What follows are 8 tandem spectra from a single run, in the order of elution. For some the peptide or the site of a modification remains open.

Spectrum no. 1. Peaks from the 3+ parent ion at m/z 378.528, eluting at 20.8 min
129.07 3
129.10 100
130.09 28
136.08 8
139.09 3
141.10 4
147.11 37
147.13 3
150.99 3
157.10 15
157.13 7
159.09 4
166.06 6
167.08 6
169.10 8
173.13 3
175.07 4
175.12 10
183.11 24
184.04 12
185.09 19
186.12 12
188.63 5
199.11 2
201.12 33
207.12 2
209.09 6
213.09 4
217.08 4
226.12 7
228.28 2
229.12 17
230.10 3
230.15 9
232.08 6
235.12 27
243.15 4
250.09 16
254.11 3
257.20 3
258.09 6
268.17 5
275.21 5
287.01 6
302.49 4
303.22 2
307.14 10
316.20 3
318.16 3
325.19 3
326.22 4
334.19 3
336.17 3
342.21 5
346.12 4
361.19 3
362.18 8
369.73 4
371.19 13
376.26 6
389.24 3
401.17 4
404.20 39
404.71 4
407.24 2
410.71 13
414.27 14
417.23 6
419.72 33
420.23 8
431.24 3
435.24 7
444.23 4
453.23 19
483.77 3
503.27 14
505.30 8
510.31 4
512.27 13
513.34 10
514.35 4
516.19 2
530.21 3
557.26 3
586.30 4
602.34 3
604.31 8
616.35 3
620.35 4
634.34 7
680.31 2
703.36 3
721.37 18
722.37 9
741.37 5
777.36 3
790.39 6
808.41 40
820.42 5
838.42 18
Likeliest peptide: LDPSSEETKK
Confidence in the match: 0.99
Mods: none | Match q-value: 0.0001
What each peak is: y1-H2O = 129.10, y1-NH3 = 130.09, y1 = 147.11, y3^2+ = 188.63, a2 = 201.12, b2 = 229.12, y2-H2O = 257.20, y2 = 275.21, y8^3+ = 302.49, int SEE = 346.12, y6^2+ = 361.19, y3 = 376.26, int PSSE = 401.17, y7^2+ = 404.71, y8-H2O^2+ = 444.23, y8^2+ = 453.23, y4 = 505.30, y5 = 634.34, y6-H2O = 703.36, y6 = 721.37, y7-H2O = 790.39, y7 = 808.41

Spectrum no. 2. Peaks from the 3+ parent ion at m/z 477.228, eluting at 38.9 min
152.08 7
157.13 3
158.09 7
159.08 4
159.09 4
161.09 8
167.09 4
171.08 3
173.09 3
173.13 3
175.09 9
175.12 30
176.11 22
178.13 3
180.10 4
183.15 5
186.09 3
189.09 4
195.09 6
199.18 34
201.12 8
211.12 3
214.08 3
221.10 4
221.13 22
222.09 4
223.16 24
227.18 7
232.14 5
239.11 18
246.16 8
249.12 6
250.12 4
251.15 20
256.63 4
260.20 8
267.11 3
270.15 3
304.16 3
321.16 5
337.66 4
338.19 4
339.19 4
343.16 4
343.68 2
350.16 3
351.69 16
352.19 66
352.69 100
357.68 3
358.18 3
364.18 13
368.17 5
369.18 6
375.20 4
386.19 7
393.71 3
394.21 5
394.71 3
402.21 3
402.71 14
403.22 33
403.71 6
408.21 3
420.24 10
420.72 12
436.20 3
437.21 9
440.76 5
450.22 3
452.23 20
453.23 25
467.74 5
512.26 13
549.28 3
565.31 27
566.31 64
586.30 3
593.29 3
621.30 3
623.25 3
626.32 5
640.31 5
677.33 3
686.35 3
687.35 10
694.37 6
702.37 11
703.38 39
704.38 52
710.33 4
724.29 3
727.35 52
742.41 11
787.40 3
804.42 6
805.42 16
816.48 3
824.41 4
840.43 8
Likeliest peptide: TSSAASTHTFTYR
Confidence in the match: 0.90
Mods: none | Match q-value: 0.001 | Source protein: Uncharacterized protein (A0A8R2AMI4)
What each peak is: y1-NH3 = 158.09, a2 = 161.09, b2-H2O = 171.08, y1 = 175.12, b2 = 189.09, y2-NH3 = 321.16, y2 = 338.19, y4 = 586.30, y11^2+ = 621.30, y5 = 687.35, y6 = 824.41
Another precursor seems to contribute: FTHLNYR (2+), giving b2 = 249.12, b3 = 386.19, y3 = 452.23, y4 = 565.31, y5 = 702.37

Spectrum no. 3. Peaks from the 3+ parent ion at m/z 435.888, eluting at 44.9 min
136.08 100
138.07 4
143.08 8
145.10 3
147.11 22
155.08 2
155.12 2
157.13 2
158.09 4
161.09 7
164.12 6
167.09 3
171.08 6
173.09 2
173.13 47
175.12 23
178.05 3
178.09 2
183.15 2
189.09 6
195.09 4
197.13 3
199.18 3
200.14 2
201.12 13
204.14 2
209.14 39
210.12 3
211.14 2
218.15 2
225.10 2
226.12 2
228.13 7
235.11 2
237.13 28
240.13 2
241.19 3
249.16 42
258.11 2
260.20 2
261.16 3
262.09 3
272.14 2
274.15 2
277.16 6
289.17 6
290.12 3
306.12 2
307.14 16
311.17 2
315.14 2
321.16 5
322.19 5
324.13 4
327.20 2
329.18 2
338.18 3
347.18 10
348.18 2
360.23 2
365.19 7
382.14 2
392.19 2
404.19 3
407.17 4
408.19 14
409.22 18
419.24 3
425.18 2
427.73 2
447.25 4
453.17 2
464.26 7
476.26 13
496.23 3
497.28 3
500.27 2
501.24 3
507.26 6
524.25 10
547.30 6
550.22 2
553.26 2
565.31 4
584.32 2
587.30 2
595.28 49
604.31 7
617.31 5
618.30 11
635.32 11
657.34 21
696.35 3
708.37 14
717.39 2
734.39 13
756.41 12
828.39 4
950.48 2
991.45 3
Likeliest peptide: KEEINSEGPFR
Confidence in the match: 0.50
Could also be: SILYDEHSVNK via the M+1 peak 0.15
More than one sequence is compatible with the scan.
What each peak is for the first candidate: y1-NH3 = 158.09, y1 = 175.12, y3^2+ = 210.12, b2-H2O = 240.13, y2 = 322.19, y3 = 419.24, y4 = 476.26, b4 = 500.27, y5-H2O = 587.30

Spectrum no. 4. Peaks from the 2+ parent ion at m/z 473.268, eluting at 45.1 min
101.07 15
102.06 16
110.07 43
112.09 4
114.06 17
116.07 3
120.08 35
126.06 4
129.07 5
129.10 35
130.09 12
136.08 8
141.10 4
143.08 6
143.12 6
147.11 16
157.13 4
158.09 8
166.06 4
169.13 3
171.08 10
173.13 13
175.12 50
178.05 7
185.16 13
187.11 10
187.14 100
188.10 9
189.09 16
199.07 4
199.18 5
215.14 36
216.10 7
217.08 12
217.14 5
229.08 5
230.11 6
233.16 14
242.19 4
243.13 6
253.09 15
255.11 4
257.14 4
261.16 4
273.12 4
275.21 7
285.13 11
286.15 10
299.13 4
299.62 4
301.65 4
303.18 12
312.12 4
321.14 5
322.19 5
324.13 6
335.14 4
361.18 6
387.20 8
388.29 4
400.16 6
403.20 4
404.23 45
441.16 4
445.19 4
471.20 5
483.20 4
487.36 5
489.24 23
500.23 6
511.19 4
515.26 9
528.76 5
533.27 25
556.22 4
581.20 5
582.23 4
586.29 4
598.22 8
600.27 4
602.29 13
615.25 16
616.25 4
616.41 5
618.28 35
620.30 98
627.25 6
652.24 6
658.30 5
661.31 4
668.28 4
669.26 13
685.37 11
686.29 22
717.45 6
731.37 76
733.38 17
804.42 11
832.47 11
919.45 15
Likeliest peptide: [Acetyl]-ADTEVLKK
Confidence in the match: 0.90
Mods: acetylation on the N-terminus | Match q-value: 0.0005 | Source protein: TOG domain-containing protein (A0A8R2LZP2)
What each peak is: imm E = 102.06, b1 = 114.06, y1-H2O = 129.10, y1-NH3 = 130.09, y1 = 147.11, b2 = 229.08, y2 = 275.21, b3-H2O = 312.12, y3 = 388.29, b4-H2O = 441.16, y4 = 487.36, y5 = 616.41, y6 = 717.45, y7 = 832.47
Another precursor seems to contribute: NTFHDAISETQR (3+), giving y1 = 175.12, b2 = 216.10, y2 = 303.18, y3 = 404.23, b4 = 500.23, y4 = 533.27, b5 = 615.25, y5 = 620.30, b6 = 686.29, y6 = 733.38, y7 = 804.42, y8 = 919.45

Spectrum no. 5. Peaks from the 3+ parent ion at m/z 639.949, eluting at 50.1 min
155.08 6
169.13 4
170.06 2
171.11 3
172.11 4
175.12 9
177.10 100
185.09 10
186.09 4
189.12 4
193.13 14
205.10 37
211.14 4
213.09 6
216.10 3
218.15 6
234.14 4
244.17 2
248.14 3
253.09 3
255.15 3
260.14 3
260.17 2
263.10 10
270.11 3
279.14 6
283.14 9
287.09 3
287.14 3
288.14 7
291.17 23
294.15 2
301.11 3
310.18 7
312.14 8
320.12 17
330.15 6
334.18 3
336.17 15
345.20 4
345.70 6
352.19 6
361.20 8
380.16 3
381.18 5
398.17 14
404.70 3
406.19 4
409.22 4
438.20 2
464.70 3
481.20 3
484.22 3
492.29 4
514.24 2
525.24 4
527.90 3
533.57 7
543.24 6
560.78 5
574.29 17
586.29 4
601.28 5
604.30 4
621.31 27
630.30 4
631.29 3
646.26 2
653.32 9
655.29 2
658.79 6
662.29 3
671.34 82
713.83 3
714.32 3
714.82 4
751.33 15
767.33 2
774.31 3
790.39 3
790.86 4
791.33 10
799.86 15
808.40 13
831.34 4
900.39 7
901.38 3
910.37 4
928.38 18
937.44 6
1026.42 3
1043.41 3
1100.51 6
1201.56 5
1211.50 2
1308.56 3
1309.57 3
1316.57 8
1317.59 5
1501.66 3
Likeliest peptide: GFDPGQDTYEHPPADGSK
Confidence in the match: 0.99
Mods: none | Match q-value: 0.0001 | Source protein: Aconitate hydratase, mitochondrial (A0A8R1WL36)
What each peak is: int PG = 155.08, a2 = 177.10, int DP-CO = 185.09, int GQ = 186.09, b2 = 205.10, int DP = 213.09, y2 = 234.14, int FD = 263.10, int DPG = 270.11, y6-NH3^2+ = 279.14, int PGQ = 283.14, y3 = 291.17, int GQD = 301.11, b3 = 320.12, y7^2+ = 336.17, int DPGQ = 398.17, y8^2+ = 404.70, y4 = 406.19, int PPADG = 438.20, y15^3+ = 533.57, y6 = 574.29, y11^2+ = 601.28, y7-H2O = 653.32, y12^2+ = 658.79, y7 = 671.34, y13-H2O^2+ = 713.83, y14^2+ = 751.33, y8-H2O = 790.39, y15-H2O^2+ = 790.86, y15^2+ = 799.86, y8 = 808.40, y9 = 937.44, y10 = 1100.51, y11 = 1201.56, y12 = 1316.57, y14 = 1501.66

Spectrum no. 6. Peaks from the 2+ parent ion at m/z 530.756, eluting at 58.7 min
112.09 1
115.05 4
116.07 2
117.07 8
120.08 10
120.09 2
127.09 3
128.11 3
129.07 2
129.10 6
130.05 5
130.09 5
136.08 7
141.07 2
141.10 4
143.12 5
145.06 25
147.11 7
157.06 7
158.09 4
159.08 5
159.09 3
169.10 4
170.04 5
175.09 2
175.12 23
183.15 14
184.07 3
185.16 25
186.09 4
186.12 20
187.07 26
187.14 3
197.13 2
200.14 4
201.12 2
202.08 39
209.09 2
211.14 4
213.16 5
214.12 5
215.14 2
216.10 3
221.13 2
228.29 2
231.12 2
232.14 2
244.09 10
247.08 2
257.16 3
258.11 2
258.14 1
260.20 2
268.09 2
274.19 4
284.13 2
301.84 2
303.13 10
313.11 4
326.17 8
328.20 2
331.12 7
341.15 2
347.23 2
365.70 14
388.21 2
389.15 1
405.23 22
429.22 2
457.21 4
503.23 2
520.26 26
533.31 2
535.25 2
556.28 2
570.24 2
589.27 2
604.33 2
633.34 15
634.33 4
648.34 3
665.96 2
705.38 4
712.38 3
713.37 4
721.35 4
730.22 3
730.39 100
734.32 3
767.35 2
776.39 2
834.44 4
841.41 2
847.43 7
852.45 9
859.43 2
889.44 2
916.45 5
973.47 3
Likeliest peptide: SGGEPIDMVR
Confidence in the match: 0.99
Mods: none | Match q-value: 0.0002 | Source protein: Presequence protease, mitochondrial (A0A8R2AIX7)
What each peak is: imm R-NH3 = 112.09, int GG = 115.05, a2 = 117.07, b2 = 145.06, y1-NH3 = 158.09, int GE-CO = 159.08, y1 = 175.12, int PI-CO = 183.15, b3-H2O = 184.07, int GE = 187.07, b3 = 202.08, int PI = 211.14, int MV = 231.12, int GGE = 244.09, int DM = 247.08, y2-NH3 = 257.16, y2 = 274.19, int GEP = 284.13, a4 = 303.13, b4-H2O = 313.11, int PID = 326.17, b4 = 331.12, y6^2+ = 365.70, y3-NH3 = 388.21, y3 = 405.23, int PIDM = 457.21, y4-NH3 = 503.23, y4 = 520.26, int PIDMV = 556.28, y5 = 633.34, y6-H2O = 712.38, y6-NH3 = 713.37, y6 = 730.39, y7-H2O = 841.41, y7 = 859.43, y8 = 916.45, y9 = 973.47

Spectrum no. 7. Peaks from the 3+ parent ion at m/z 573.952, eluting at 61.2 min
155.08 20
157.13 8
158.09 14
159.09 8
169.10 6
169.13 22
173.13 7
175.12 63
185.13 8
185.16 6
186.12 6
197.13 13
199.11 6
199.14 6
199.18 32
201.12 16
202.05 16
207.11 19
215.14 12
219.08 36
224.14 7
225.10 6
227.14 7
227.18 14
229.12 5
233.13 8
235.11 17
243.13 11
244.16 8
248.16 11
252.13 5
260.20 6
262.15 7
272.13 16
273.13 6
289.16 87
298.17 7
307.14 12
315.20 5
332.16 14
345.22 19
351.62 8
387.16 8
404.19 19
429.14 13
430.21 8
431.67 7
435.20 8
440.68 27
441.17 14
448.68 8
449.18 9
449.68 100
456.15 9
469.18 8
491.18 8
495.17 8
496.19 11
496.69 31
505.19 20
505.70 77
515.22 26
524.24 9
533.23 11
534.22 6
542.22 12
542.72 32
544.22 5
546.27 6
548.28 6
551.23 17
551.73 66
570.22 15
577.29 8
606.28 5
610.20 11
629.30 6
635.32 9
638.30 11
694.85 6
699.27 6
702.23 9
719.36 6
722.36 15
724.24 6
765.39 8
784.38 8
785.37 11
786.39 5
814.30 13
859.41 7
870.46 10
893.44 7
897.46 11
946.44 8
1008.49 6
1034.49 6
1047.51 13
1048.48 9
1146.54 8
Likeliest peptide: AM[Oxidation]LIEVTSHSSLGAC[Carbamidomethyl]K
Confidence in the match: 0.90
Mods: oxidation on M2 and carbamidomethylation on C15 | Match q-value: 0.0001 | Source protein: B3/B4 tRNA-binding domain-containing protein (A0A8R1WIQ6)
What each peak is: b2-CH4SO = 155.08, b2 = 219.08, y2 = 307.14, b3 = 332.16, y8^2+ = 430.21, y4 = 435.20, y10^2+ = 524.24, y5 = 548.28, y12-H2O^2+ = 629.30, y6 = 635.32, y12^2+ = 638.30, y13^2+ = 694.85, y8 = 859.41, y9 = 946.44, y11 = 1146.54

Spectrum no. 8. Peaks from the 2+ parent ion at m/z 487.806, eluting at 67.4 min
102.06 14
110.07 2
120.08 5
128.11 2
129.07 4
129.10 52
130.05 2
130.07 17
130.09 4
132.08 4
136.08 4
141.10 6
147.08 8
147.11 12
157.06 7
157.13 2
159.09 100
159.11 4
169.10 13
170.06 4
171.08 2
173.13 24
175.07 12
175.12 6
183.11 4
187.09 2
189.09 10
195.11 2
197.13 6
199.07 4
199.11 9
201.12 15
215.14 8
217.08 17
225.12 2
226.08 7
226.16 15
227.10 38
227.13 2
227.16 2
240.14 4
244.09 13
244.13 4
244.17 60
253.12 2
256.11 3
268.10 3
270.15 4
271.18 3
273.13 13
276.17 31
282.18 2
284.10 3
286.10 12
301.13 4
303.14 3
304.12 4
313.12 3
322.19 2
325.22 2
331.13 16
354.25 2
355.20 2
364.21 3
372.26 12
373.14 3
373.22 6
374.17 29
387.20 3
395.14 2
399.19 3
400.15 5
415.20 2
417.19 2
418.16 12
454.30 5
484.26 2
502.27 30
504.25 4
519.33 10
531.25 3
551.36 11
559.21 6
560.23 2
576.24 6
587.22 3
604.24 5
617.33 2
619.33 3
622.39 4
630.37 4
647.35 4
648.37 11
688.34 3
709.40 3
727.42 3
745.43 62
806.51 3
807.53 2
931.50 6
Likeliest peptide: APAIAPPPIK
Confidence in the match: 0.80
Could also be: APAIAPPIPK 0.05
These differ by one swap of neighbours.
What each peak is for the first candidate: y1-H2O = 129.10, y1-NH3 = 130.09, a2 = 141.10, y1 = 147.11, b2 = 169.10, b3 = 240.14, y4 = 454.30, y5 = 551.36, y6 = 622.39, y8 = 806.51
Another precursor seems to contribute: ISSENWPEFKPK (3+), giving b2 = 201.12, y2 = 244.17, y3 = 372.26, y4 = 519.33, b5 = 531.25, y5 = 648.37, y6 = 745.43, y7 = 931.50

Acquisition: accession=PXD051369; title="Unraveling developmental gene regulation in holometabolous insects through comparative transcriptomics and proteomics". The material is from Bombyx mori. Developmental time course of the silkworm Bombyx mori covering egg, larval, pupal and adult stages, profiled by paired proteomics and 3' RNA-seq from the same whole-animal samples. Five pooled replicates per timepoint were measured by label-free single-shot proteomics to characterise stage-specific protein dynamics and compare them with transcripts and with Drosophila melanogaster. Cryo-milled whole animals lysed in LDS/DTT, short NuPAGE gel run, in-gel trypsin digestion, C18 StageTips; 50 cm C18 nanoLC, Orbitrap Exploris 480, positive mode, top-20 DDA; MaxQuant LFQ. Conditions of this sample: material: whole animal; time: egg, freshly laid (white); stage: egg. Protease for the digest: trypsin. Fragmentation by HCD; spectra measured on Orbitrap Exploris 480.